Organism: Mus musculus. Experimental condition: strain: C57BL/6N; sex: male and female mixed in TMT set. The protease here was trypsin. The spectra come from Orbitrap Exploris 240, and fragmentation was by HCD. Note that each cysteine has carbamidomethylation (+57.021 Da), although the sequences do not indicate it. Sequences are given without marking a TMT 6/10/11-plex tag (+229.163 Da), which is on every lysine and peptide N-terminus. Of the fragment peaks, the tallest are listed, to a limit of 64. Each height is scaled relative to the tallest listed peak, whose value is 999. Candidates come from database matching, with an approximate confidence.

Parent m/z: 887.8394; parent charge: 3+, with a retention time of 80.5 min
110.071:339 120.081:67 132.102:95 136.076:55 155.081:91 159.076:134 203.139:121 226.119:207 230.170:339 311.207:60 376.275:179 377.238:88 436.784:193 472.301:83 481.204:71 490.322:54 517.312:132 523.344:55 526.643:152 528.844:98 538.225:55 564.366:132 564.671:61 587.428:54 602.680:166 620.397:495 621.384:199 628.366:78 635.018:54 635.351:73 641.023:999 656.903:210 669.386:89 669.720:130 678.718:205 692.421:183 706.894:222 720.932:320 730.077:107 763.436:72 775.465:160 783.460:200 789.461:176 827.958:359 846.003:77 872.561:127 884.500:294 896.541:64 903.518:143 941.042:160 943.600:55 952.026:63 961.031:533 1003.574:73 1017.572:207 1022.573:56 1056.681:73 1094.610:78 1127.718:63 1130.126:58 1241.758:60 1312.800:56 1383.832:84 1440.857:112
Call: KVADALANAAGHLDDLPGALSAL, near certain
Mods: only the fixed ones; Monoisotopic mass: 2660.4903 Da; Error: +2.3 ppm; Intensity explained: 50%; Bond coverage: 18 of 22; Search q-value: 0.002; Residues the ladder does not order: V2-D4, P17-G18, L20-S21
Fragment matches:
110.071 339 imm(H)
120.081 67 none
132.102 95 y1+
136.076 55 none
155.081 91 int(PG)
159.076 134 int(SA)
203.139 121 y2+
226.119 207 int(PGA)
230.170 339 intact tag
311.207 60 none
376.275 179 none
377.238 88 none
436.784 193 b4++
472.301 83 b5++
481.204 71 int(HLDD)
490.322 54 none
517.312 132 none
523.344 55 none
526.643 152 none
528.844 98 b6++
538.225 55 none
564.366 132 b7++
564.671 61 none
587.428 54 b1+
602.680 166 none
620.397 495 none
621.384 199 b8++
628.366 78 y7+
635.018 54 none
635.351 73 none
641.023 999 none
656.903 210 b9++
669.386 89 none
669.720 130 none
678.718 205 none
692.421 183 b10++
706.894 222 none
720.932 320 b11++
730.077 107 none
763.436 72 none
775.465 160 none
783.460 200 none
789.461 176 b12++
827.958 359 none
846.003 77 b13++
872.561 127 b4+
884.500 294 none
896.541 64 none
903.518 143 b14++
941.042 160 none
943.600 55 b5+
952.026 63 b15-H2O++
961.031 533 b15++
1003.574 73 none
1017.572 207 b16++
1022.573 56 none
1056.681 73 b6+
1094.610 78 b18++
1127.718 63 b7+
1130.126 58 b19++
1241.758 60 b8+
1312.800 56 b9+
1383.832 84 b10+
1440.857 112 b11+